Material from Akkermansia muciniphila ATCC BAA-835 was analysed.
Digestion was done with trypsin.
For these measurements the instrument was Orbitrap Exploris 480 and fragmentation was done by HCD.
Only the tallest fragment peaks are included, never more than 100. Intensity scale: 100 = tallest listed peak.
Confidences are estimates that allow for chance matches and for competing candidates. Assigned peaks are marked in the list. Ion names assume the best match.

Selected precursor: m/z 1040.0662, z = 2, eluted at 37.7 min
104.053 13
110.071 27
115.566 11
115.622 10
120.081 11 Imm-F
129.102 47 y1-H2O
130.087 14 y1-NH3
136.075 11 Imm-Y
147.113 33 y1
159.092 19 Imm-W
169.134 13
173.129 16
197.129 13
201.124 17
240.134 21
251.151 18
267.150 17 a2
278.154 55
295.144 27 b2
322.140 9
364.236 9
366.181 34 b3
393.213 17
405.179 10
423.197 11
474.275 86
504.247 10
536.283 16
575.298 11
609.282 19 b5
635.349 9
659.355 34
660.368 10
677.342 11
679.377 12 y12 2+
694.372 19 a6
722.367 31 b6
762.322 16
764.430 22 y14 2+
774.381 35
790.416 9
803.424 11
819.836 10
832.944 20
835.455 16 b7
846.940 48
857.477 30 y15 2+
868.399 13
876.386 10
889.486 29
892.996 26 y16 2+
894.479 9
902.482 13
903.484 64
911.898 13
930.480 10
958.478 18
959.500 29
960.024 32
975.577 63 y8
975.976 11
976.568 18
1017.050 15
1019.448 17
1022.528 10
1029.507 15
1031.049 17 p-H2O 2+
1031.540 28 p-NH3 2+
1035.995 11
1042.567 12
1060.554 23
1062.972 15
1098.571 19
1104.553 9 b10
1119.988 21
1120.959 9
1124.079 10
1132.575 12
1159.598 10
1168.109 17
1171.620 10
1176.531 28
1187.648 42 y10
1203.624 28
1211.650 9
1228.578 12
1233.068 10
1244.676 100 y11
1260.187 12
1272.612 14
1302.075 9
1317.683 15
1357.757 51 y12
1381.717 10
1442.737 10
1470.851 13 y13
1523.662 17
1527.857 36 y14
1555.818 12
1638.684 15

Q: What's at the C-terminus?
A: That is lysine (K).

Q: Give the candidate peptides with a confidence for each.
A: FFAWGLLGPDYRGPLNKK
Confidence: very high, 99%

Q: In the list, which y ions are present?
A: y1, y8, y10, y11, y12, y13, y14, y15 and y16.

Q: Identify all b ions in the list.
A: b2, b3, b5, b6, b7 and b10.

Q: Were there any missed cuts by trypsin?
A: 2 missed, following R12 and K17.

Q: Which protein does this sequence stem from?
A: Lipolytic protein G-D-S-L family (Amuc_0455, B2UNI1), residues 137 to 154.